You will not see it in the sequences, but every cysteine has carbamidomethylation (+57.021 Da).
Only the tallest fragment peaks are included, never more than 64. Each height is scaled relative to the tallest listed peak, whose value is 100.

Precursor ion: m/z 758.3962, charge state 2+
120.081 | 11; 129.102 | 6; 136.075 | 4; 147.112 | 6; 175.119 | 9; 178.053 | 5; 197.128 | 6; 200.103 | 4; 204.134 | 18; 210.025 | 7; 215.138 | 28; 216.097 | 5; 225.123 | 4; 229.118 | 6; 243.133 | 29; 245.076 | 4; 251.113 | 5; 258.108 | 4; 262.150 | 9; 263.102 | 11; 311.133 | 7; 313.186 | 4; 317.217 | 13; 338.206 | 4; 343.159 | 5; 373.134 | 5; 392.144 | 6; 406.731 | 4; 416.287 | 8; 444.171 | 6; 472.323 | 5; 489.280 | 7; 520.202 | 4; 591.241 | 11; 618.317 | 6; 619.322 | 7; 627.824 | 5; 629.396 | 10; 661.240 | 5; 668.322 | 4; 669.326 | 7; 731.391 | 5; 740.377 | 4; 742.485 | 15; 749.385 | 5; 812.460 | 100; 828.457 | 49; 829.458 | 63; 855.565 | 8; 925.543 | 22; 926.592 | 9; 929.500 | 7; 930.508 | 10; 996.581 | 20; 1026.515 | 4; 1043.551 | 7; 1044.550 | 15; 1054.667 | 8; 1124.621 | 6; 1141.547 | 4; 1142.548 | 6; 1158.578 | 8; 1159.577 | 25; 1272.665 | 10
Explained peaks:
175.119: y1
472.323: y4
812.460: y7
406.731: y7^2
925.543: y8
996.581: y9
263.102: b2
392.144: b3
520.202: b4
591.241: b5
749.385: parent-H2O^2
313.186: int QAL
373.134: int DEQ
444.171: int DEQA
120.081: immonium F
Best match: FDEQALPQDLIAR
Assignment confidence: 99%
Chemical formula: C67H106N18O22 | Theoretical neutral mass: 1514.7729 Da | Cleavages seen: 7 of 12 | Protein: Lipoxygenase (AXG93_4776s1460, A0A176VTP0) | Residues: 704-716 | Neutral mass: 1514.778 Da | Residues whose order the peaks leave open: F1-D2, P7-D9, L10-A12

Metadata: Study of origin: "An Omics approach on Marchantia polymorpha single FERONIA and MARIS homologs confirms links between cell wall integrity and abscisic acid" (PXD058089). Sample organism: Marchantia polymorpha. The proteins were cleaved with trypsin. Acquisition details: instrument Q Exactive Plus, fragmentation HCD.